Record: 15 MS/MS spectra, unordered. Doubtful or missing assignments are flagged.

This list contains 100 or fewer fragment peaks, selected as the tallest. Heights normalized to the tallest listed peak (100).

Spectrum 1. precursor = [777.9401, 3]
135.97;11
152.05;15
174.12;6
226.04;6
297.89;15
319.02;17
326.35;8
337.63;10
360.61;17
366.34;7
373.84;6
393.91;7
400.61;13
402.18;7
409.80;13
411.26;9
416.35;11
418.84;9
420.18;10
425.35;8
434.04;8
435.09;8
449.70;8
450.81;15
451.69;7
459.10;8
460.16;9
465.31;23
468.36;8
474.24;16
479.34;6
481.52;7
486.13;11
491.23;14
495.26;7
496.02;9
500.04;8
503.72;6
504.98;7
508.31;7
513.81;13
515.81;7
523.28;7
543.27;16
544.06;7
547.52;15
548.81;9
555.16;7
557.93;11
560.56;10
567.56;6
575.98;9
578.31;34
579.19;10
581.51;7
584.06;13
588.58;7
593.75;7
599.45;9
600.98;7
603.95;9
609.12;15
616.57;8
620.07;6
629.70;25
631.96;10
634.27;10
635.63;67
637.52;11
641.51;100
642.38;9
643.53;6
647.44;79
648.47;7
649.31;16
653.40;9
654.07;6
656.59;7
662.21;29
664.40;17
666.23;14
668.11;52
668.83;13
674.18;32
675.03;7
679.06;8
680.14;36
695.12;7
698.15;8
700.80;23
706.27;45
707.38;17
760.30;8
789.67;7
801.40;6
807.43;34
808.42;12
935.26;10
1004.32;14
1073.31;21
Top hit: ERS[Phospho]RTGS[Phospho]ES[Phospho]S[Phospho]QTGASATSGR (unlikely); alternatively ERS[Phospho]RT[Phospho]GS[Phospho]ESS[Phospho]QTGASATSGR (unlikely); alternatively ERS[Phospho]RT[Phospho]GS[Phospho]ES[Phospho]SQTGASATSGR (unlikely); alternatively ERSRT[Phospho]GS[Phospho]ES[Phospho]S[Phospho]QTGASATSGR (unlikely)
The peaks do not settle the modification site.
Neutral mass: 2330.798 Da
Ions assigned under the best match: y3 (319.02) | y4 (420.18) | y5 (491.23) | y6 (578.31) | y7 (649.31) | y8 (706.27) | y9 (807.43) | y10 (935.26) | y10++ (468.36) | y12++ (635.63) | b4 (609.12) | y4-H2O (402.18) | y5-NH3 (474.24) | b7-H3PO4++ (418.84) | y6 13C (579.19) | y8 13C (707.38) | y9 13C (808.42)

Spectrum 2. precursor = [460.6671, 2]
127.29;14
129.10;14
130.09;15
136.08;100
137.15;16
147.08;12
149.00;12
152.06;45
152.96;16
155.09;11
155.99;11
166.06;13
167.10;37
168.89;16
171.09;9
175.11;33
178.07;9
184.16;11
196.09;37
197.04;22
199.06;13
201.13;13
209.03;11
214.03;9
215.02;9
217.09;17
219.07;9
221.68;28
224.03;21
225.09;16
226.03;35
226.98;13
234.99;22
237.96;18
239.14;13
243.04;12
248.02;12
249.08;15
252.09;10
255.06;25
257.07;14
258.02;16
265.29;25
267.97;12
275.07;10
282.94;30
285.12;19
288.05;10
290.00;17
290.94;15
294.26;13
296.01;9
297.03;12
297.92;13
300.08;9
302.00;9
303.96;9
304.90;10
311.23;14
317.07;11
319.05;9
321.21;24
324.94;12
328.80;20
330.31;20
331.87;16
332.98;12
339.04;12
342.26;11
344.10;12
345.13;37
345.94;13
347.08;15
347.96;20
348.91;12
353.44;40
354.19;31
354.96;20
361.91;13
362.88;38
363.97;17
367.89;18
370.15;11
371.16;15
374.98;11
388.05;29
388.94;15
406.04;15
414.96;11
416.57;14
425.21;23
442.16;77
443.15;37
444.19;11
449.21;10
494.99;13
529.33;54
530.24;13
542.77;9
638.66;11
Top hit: S[Phospho]GS[Phospho]SPGLR (possible); alternatively S[Phospho]GSS[Phospho]PGLR (possible); alternatively SGS[Phospho]S[Phospho]PGLR (unlikely)
The peaks do not settle the modification site.
Source protein: Serine/arginine repetitive matrix protein 2 (Srrm2, Q8BTI8)
Species: Mus musculus
Neutral mass: 919.320 Da
Ions assigned under the best match: y1 (175.11) | y2 (288.05) | y3 (345.13) | y4 (442.16) | y5 (529.33) | y5 13C (530.24)

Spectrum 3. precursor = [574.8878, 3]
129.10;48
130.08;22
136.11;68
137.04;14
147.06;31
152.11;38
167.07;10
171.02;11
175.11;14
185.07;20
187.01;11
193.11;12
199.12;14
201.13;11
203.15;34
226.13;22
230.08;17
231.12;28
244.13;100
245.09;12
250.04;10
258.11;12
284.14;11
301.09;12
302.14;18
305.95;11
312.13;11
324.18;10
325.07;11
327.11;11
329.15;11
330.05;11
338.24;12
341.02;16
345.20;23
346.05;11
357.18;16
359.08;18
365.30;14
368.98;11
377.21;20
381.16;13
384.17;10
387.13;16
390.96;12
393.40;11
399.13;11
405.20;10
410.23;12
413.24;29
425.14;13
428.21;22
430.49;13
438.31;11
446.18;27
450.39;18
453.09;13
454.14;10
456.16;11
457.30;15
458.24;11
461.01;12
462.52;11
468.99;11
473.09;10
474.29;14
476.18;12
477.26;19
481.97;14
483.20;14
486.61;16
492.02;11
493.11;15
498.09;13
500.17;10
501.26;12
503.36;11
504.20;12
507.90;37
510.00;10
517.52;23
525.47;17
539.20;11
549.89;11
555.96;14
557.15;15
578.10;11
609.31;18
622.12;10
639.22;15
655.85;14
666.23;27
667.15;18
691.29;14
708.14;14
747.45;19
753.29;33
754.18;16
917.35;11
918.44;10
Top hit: GADNDGSGS[Phospho]ESGYTTPK (likely); alternatively GADNDGS[Phospho]GSESGYTTPK (unlikely)
The peaks do not settle the modification site.
Source protein: FMR1-interacting protein NUFIP2 (Nufip2, Q5F2E7)
Species: Mus musculus
Neutral mass: 1721.642 Da
Ions assigned under the best match: y1 (147.06) | y3 (345.20) | y4 (446.18) | y5 (609.31) | y6 (666.23) | y7 (753.29) | y9++ (525.47) | b5 (473.09) | b13++ (639.22) | b2 or y1-H2O (129.10) | y2-H2O or b3-H2O (226.13) | y2 or b3 (244.13) | b15-H3PO4++ or y14-H3PO4++ (691.29) | imm Y (136.11) | y7 13C (754.18)

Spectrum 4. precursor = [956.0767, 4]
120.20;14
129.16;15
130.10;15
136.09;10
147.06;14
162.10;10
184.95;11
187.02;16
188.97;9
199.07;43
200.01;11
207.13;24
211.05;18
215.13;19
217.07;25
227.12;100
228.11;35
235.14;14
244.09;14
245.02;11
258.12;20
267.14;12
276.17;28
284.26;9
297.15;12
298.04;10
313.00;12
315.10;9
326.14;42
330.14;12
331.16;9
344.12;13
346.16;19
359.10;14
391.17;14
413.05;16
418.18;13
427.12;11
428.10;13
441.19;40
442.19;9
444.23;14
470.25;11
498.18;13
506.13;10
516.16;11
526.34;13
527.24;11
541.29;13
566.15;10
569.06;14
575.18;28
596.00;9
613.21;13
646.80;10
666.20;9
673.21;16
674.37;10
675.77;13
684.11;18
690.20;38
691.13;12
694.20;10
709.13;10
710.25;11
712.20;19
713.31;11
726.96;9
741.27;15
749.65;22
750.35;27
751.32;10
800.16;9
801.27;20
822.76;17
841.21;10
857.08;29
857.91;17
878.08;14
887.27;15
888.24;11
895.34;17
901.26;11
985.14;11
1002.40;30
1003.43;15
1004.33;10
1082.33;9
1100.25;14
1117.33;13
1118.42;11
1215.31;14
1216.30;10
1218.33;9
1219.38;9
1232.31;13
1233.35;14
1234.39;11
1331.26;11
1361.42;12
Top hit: unknown
Neutral mass: 3820.278 Da

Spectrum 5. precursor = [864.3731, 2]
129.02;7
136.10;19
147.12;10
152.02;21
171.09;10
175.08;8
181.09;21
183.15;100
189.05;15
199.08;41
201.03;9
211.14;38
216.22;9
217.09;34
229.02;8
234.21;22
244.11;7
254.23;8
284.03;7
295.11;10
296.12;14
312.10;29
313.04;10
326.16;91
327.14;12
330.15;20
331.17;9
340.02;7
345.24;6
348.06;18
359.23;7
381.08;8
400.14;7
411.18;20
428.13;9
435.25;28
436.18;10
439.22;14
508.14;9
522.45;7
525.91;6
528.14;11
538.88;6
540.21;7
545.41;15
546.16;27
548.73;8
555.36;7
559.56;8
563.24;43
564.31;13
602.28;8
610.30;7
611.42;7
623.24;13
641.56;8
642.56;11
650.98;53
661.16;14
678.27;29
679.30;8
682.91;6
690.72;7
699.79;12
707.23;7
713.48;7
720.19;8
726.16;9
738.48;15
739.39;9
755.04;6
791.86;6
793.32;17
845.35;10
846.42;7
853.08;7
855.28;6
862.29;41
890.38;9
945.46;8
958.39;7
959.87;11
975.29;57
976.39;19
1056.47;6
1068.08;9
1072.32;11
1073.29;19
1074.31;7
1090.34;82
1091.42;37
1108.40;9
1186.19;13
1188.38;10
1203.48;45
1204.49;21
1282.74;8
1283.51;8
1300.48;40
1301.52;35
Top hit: ESLPLDLS[Phospho]DDQSNSK (confident)
Error: +1.0 ppm
Source protein: Nuclear valosin-containing protein-like (Nvl, Q9DBY8)
Species: Mus musculus
Neutral mass: 1726.732 Da
Order taken from the database: E1-S2, L7-S8
Ions assigned: y1 (147.12) | y2 (234.21) | y3 (348.06) | y4 (435.25) | y5 (563.24) | y6 (678.27) | y7 (793.32) | y9 (1073.29) | y10 (1188.38) | y11 (1301.52) | y12++ (699.79) | b2 (217.09) | b3 (330.15) | b5 (540.21) | y1-H2O (129.02) | y8-H3PO4 (862.29) | y9-H3PO4 (975.29) | y9-NH3 (1056.47) | y10-H3PO4 (1090.34) | y11-H3PO4 (1203.48) | y11-H2O (1283.51) | y11-H3PO4++ (602.28) | y12-H3PO4 (1300.48) | y12-H3PO4++ (650.98) | b2-H2O (199.08) | b3-H2O (312.10) | b12-H3PO4 (1282.74) | a2 (189.05) | p-H2O++ (855.28) | y4 13C (436.18) | y5 13C (564.31) | y6 13C (679.30) | y9-H3PO4 13C (976.39) | y9 13C (1074.31) | y10-H3PO4 13C (1091.42) | y11-H3PO4 13C (1204.49)

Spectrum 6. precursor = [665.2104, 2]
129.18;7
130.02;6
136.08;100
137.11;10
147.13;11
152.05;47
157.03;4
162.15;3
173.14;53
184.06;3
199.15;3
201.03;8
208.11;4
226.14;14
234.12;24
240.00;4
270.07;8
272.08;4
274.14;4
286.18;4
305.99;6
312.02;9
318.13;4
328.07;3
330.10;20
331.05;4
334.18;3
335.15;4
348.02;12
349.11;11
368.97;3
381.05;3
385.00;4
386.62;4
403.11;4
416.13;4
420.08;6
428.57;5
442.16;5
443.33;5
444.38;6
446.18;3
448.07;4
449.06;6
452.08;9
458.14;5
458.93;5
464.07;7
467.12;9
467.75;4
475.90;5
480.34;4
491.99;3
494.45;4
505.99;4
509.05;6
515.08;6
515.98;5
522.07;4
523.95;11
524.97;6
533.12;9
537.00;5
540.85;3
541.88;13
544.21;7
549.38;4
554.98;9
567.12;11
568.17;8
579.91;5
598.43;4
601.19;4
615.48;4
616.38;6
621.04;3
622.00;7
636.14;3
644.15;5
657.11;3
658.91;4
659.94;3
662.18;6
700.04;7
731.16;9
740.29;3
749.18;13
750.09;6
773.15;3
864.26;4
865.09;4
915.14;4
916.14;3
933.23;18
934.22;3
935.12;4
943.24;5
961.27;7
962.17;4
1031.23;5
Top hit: SLS[Phospho]DSES[Phospho]DDSK (probable); alternatively SLS[Phospho]DS[Phospho]ESDDSK (unlikely); alternatively S[Phospho]LSDSES[Phospho]DDSK (unlikely)
The peaks do not settle the modification site.
Error: +0.3 ppm
Source protein: Chromobox protein homolog 3 (Cbx3, P23198)
Species: Mus musculus
Neutral mass: 1328.406 Da
Order taken from the database: S1-L2, S3-S7
Ions assigned under the best match: y1 (147.13) | y2 (234.12) | y4 (464.07) | b2 (201.03) | y4-H2O (446.18) | y5-H3PO4 (533.12) | y6-H3PO4 (662.18) | y7-H3PO4 (749.18) | y8-H3PO4 (864.26) | y9-H3PO4 (1031.23) | b3-H3PO4 (270.07) | b4-H3PO4 (385.00) | b6-H3PO4 (601.19) | a2 (173.14) | y7-H3PO4 13C (750.09)

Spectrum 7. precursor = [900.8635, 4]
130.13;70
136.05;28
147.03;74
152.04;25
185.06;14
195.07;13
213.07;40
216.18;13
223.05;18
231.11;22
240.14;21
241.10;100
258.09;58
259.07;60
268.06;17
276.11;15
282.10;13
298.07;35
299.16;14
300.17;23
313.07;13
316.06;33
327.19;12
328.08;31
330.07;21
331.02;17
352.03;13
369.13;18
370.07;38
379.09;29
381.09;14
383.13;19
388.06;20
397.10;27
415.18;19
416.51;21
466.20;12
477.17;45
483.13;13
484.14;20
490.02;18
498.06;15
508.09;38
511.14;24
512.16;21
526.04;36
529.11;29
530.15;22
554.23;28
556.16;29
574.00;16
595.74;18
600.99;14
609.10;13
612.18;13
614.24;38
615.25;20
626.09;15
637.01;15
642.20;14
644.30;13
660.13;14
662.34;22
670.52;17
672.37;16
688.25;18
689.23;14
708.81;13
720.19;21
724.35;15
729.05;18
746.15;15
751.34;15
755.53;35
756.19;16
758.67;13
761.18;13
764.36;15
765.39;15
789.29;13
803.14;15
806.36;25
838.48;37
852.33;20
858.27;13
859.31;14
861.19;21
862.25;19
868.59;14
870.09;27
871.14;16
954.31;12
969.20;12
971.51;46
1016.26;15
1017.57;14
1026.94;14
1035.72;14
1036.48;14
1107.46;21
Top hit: no peptide assigned
Neutral mass: 3599.425 Da

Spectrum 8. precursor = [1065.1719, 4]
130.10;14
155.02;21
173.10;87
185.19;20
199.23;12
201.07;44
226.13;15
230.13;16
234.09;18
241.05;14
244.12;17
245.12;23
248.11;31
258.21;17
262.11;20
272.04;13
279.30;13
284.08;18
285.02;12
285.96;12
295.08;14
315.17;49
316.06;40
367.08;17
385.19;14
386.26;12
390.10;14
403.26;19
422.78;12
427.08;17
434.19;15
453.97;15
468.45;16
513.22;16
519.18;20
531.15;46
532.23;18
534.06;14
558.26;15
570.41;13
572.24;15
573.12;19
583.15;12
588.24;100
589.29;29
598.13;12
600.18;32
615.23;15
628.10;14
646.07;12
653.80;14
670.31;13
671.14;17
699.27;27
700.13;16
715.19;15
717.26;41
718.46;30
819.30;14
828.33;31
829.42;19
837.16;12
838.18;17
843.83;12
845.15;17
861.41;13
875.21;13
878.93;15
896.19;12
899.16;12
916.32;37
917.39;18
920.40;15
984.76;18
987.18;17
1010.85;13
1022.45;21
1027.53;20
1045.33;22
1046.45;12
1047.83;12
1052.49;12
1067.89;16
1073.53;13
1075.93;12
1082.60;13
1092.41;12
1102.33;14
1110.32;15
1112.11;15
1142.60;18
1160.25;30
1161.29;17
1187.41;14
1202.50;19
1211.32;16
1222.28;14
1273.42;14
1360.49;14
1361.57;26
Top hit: no reliable match
Neutral mass: 4256.658 Da

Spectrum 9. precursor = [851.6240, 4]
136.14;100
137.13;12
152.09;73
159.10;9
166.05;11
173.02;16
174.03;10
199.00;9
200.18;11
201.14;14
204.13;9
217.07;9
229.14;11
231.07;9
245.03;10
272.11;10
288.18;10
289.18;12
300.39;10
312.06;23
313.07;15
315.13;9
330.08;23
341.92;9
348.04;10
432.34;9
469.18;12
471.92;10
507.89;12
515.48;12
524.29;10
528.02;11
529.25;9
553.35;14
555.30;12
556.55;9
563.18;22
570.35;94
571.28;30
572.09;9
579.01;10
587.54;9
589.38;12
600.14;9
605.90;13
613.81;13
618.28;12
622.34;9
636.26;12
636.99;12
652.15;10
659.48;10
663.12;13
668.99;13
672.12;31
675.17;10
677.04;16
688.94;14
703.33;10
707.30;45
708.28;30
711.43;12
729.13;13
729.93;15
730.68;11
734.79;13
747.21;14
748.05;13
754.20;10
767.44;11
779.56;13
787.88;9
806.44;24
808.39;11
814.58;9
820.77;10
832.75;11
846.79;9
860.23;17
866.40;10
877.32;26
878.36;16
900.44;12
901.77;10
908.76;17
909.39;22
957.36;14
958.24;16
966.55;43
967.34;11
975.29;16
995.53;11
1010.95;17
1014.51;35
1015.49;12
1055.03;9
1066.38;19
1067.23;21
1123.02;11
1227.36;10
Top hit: GTFS[Phospho]DQELDAQSLDDEDDSLQHAVHPALNR (likely); alternatively GTFSDQELDAQS[Phospho]LDDEDDSLQHAVHPALNR (unlikely); alternatively GT[Phospho]FSDQELDAQSLDDEDDSLQHAVHPALNR (unlikely)
The peaks do not settle the modification site.
Source protein: SLAIN motif-containing protein 2 (Slain2, Q8CI08)
Species: Mus musculus
Neutral mass: 3402.467 Da
Ions assigned under the best match: y2 (289.18) | y5 (570.35) | y6 (707.30) | y7 (806.44) | y9 (1014.51) | y12++ (672.12) | y17++ (966.55) | b2 (159.10) | b8 (958.24) | y2-NH3 (272.11) | b7-H3PO4 (747.21) | y5 13C (571.28) | y9 13C (1015.49)

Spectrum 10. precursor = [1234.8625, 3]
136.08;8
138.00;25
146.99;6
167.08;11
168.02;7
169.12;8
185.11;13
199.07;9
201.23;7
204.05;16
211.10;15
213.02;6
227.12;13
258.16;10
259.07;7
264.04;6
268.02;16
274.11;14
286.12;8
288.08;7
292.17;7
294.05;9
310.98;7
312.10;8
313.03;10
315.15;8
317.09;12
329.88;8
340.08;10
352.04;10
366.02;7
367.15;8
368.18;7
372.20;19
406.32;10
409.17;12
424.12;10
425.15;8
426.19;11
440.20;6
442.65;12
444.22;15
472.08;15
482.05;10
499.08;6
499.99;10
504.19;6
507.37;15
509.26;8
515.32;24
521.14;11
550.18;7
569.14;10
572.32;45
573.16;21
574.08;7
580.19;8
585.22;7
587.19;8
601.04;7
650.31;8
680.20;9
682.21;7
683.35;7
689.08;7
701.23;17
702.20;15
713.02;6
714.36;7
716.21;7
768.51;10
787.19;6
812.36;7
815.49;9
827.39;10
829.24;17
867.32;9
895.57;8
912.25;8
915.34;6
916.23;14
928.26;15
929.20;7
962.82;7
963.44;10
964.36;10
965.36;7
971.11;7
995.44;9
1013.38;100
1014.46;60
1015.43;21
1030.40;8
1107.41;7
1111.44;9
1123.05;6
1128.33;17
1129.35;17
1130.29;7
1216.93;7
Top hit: no confident match
Neutral mass: 3701.566 Da

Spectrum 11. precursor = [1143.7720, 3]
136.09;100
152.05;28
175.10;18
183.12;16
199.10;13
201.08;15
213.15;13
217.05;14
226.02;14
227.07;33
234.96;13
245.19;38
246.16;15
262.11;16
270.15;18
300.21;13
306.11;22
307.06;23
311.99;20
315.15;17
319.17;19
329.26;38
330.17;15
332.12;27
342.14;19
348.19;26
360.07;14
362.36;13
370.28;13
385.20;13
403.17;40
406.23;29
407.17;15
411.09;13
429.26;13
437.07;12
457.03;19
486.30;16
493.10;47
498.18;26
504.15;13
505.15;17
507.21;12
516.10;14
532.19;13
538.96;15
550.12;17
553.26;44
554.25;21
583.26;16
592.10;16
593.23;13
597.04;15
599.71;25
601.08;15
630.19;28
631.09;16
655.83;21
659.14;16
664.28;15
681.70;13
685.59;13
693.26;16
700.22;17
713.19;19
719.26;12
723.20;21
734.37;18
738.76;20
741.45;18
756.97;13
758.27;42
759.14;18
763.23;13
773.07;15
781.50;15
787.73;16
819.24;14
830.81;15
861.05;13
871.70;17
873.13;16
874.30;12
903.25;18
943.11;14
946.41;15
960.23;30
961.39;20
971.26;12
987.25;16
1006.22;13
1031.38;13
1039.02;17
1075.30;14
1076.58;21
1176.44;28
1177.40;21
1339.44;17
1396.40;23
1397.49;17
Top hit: no confident match
Neutral mass: 3428.294 Da

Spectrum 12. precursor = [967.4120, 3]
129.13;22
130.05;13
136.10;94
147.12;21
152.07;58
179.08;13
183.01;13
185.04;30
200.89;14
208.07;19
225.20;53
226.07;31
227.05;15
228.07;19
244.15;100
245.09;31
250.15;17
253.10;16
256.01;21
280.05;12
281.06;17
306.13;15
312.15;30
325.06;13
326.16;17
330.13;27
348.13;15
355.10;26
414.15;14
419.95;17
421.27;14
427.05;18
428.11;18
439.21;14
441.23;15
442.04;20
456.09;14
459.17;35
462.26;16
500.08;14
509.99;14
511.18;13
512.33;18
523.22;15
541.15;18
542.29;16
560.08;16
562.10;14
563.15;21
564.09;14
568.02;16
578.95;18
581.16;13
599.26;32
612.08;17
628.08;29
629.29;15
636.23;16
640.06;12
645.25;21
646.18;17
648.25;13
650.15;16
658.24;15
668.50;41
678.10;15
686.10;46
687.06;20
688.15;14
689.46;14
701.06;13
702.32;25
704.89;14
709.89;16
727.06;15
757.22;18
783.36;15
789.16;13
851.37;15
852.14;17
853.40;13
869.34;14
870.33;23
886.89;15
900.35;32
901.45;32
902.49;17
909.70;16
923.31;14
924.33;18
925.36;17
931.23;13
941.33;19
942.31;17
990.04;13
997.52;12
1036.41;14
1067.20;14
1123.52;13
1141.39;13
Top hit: SHSESASPSALSSS[Phospho]PNNLS[Phospho]PTGWSQPK (likely); alternatively SHSESASPSALSS[Phospho]SPNNLS[Phospho]PTGWSQPK (unlikely); alternatively SHSESASPSALS[Phospho]SSPNNLS[Phospho]PTGWSQPK (unlikely)
The peaks do not settle the modification site.
Source protein: RAF proto-oncogene serine/threonine-protein kinase (Raf1, Q99N57)
Species: Mus musculus
Neutral mass: 2899.214 Da
Ions assigned under the best match: y1 (147.12) | y2 (244.15) | y4 (459.17) | y5 (645.25) | y6 (702.32) | y8 (900.35) | b2 (225.20) | b3 (312.15) | b6 (599.26) | b7 (686.10) | b8 (783.36) | b9 (870.33) | b10 (941.33) | b12 (1141.39) | b6-H2O (581.16) | b10-H2O (923.31) | b11-H2O (1036.41) | b12-H2O (1123.52) | b4 or y4-H2O (441.23) | b7 13C (687.06)

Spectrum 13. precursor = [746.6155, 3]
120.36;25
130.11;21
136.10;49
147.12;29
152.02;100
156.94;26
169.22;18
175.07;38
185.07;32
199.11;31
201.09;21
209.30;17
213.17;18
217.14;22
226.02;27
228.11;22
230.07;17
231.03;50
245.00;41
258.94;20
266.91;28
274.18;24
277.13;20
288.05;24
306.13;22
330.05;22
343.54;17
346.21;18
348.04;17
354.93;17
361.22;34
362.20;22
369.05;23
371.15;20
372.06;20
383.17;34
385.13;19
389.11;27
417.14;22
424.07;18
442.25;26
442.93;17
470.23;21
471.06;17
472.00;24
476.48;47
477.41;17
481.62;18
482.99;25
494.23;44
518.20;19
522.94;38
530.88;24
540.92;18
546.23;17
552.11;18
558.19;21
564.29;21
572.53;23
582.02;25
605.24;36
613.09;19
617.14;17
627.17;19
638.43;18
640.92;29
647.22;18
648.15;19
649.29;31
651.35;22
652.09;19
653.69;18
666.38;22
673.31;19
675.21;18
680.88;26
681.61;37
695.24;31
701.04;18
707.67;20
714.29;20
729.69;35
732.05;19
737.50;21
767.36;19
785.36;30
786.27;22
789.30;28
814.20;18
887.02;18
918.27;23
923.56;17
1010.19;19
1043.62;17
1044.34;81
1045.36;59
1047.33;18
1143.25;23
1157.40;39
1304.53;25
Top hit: no confident match
Neutral mass: 2236.825 Da

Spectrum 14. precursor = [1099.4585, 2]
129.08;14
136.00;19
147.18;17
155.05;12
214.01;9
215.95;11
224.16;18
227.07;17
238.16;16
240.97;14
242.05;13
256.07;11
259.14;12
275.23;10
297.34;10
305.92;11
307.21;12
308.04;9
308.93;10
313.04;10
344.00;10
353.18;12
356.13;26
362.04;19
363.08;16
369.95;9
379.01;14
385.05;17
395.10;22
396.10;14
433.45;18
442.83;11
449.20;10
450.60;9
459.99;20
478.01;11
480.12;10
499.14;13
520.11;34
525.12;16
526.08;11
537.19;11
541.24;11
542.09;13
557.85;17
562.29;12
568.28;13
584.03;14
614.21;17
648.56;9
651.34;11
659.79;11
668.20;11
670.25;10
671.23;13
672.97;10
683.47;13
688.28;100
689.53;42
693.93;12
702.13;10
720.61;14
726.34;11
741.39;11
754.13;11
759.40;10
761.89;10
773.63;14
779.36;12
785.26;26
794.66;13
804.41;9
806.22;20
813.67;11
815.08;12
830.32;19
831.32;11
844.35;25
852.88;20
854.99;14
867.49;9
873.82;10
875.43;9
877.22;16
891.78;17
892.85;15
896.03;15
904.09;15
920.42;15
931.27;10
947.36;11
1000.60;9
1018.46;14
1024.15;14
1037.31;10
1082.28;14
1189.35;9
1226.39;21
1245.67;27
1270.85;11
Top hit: GPEEESTGS[Phospho]PESTAAPASASQK (likely); alternatively GPEEEST[Phospho]GSPESTAAPASASQK (unlikely); alternatively GPEEES[Phospho]TGSPESTAAPASASQK (unlikely); alternatively GPEEESTGSPES[Phospho]TAAPASASQK (unlikely)
The peaks do not settle the modification site.
Source protein: Kinesin-like protein KIF22 (Kif22, Q3V300)
Species: Mus musculus
Neutral mass: 2196.902 Da
Ions assigned under the best match: y1 (147.18) | y2 (275.23) | y3 (362.04) | y5 (520.11) | y7 (688.28) | y8 (759.40) | y9 (830.32) | y10 (931.27) | y11 (1018.46) | b2 (155.05) | b5 (542.09) | b4-H2O (395.10) | b11-H3PO4 (1082.28) | a3 (256.07) | a4 (385.05) | a7 (702.13) | y9 13C (831.32)

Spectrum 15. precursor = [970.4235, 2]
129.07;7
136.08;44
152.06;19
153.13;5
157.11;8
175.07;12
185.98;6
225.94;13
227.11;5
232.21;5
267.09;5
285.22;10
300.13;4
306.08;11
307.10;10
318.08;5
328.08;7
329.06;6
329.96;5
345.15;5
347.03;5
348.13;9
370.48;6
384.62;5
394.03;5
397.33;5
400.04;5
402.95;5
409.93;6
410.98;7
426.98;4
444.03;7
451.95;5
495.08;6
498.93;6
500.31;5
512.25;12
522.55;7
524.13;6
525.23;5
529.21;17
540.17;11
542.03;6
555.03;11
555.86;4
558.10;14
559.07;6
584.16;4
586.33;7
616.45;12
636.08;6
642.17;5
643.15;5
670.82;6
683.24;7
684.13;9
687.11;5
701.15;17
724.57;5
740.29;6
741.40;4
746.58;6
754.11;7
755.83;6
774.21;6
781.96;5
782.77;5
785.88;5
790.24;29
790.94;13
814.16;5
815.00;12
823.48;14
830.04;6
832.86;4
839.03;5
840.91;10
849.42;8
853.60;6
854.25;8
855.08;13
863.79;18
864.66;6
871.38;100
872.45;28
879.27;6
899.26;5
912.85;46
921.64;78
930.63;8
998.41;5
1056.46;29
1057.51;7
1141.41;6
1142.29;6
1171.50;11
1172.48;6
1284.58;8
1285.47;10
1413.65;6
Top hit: SGSS[Phospho]QELDGKPSASPQER (unlikely); alternatively S[Phospho]GSSQELDGKPSASPQER (unlikely); alternatively SGS[Phospho]SQELDGKPSASPQER (unlikely)
The peaks do not settle the modification site.
Source protein: Serine/arginine repetitive matrix protein 2 (Srrm2, Q8BTI8)
Species: Mus musculus
Neutral mass: 1938.832 Da
Ions assigned under the best match: y1 (175.07) | y4 (529.21) | y5 (616.45) | y7 (774.21) | y8 (871.38) | y9++ (500.31) | y10 (1056.46) | y11 (1171.50) | y11++ (586.33) | y12 (1284.58) | y13 (1413.65) | y15++ (855.08) | y1-H2O (157.11) | y4-NH3 (512.25) | b6-H3PO4 (558.10) | p-H3PO4++ (921.64) | b6-H3PO4 13C (559.07) | y8 13C (872.45) | y10 13C (1057.51) | y11 13C (1172.48)

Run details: The sample derives from Mus musculus. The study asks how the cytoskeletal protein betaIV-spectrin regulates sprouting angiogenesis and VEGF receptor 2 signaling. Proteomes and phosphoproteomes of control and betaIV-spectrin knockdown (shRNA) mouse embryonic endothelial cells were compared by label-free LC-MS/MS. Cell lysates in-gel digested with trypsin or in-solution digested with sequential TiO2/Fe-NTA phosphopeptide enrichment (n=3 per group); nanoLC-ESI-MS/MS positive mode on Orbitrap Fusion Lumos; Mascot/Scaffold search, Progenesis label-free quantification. Mass spectrometer: Orbitrap Fusion Lumos. Fragment masses are of low resolution, good to about 0.5 m/z.